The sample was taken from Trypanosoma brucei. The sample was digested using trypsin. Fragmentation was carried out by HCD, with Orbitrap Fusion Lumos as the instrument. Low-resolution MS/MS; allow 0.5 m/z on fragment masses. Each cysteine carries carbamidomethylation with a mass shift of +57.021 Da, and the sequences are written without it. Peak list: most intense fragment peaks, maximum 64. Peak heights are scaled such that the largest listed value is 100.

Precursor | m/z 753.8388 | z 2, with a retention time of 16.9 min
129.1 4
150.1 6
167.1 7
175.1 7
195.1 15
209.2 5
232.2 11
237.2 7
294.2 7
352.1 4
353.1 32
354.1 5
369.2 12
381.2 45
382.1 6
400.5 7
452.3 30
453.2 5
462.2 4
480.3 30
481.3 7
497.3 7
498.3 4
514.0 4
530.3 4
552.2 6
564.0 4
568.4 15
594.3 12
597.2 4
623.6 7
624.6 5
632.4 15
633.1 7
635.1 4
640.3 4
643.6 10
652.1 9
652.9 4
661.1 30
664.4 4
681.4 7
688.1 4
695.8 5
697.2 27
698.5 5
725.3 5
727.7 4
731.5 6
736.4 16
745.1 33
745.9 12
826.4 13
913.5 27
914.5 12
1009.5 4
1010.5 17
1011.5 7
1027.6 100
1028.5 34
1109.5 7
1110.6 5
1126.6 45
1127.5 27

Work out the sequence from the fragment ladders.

With a charge of 2+, the precursor at m/z 753.8388 amounts to 1505.663 Da as a neutral molecule.

y series, C-terminal residue first, counted from water plus a proton (19.018):
y1 175.1: +156.1 = R
y2 232.2: +57.1 = G
y3 369.2: +137.0 = H
y4 497.3: +128.1 = K/Q
y5 568.4: +71.1 = A
y6 697.2: +128.8 = E
y7 826.4: +129.2 = E
y8 913.5: +87.1 = S
y9 1027.6: +114.1 = N
y10 1126.6: +99.0 = V
Remainder from the last y ion to MH+: 380.1 = a gap (residues unknown)

b series read N-terminus first; origin at a proton (1.007):
b? 381.2: +380.2 = a gap (residues unknown)
b? 480.3: +99.1 = V
b? 594.3: +114.0 = N
b? 681.4: +87.1 = S
b? 1010.5: +329.1 = a gap (residues unknown)

Sequence with mass gaps: (380.2 Da)VNSEEA(K/Q)HGR.

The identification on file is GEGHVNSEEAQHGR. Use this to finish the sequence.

380.2 Da is GEGH, whose residues add up to 380.144.
The peptide's calculated mass is 1505.661 Da.

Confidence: very strong, 99%
Peak assignments:
mz,ion
175.1,y1
232.2,y2
353.1,a4
369.2,y3
381.2,b4
382.1,b4 M+1
452.3,a5
462.2,b5-H2O
480.3,b5
481.3,b5 M+1
497.3,y4
568.4,y5
594.3,b6
632.4,y11++
652.1,y12-H2O++
661.1,y12++
664.4,b7-NH3
681.4,b7
697.2,y6
725.3,y13++
745.1,prec-H2O++
826.4,y7
913.5,y8
914.5,y8 M+1
1009.5,y9-H2O
1010.5,b10
1011.5,b10 M+1
1027.6,y9
1028.5,y9 M+1
1109.5,y10-NH3
1126.6,y10
1127.5,y10 M+1